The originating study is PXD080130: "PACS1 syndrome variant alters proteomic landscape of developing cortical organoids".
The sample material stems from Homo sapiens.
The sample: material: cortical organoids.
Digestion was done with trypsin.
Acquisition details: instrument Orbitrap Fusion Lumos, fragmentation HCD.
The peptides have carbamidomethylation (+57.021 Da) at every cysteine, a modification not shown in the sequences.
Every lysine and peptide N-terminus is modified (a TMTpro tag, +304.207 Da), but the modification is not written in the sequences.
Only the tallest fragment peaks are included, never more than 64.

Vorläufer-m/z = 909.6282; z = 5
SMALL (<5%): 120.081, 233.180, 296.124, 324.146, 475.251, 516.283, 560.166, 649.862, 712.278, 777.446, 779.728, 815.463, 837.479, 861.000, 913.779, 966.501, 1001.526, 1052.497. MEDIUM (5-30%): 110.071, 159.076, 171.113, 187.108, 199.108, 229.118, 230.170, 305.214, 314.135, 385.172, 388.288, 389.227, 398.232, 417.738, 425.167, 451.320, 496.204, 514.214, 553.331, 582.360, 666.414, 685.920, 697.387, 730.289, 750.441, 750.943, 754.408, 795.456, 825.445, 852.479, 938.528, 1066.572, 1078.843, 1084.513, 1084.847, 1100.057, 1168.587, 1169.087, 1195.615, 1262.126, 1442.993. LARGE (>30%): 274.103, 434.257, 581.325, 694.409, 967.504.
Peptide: EFITGDVEPTDAESEWHS(ph)ENEEEEKLAGDMK (confidence 95%)
Modified residues: phosphorylation on S18; Monoisotopic mass: 4543.1084 Da; Precursor mass error: -0.8 ppm; Explained intensity: 78%; Protein: Nucleosome assembly protein 1-like 4 (NAP1L4, Q99733); Protein positions: 108-138; Neutral mass: 4543.105 Da; Order not shown by the fragments: P9-E23
Annotated peaks: 451.320 y1 +K, 582.360 y2 +M, 697.387 y3 +D, 754.408 y4 +G, 825.445 y5 +A, 938.528 y6 +L, 685.920 y7++ +K, 750.441 y8++ +E, 434.257 b1 +E, 581.325 b2 +F, 694.409 b3 +I, 795.456 b4 +T, 852.479 b5 +G, 967.504 b6 +D, 1066.572 b7 +V, 1195.615 b8 +E, 1100.057 y14-H3PO4++, 1168.587 y15-H3PO4++, 777.446 b4-H2O, 553.331 a2, 666.414 a3, 159.076 internal TG, 171.113 internal PT-CO, 199.108 internal PT, 229.118 internal VE, 274.103 internal TGD, 296.124 internal PTD-H2O, 314.135 internal PTD, 324.146 internal WH, 385.172 internal PTDA, 514.214 internal PTDAE, 110.071 H immonium, 120.081 F immonium, 305.214 whole tag, 750.943 y8++ iso1, 1169.087 y15-H3PO4++ iso1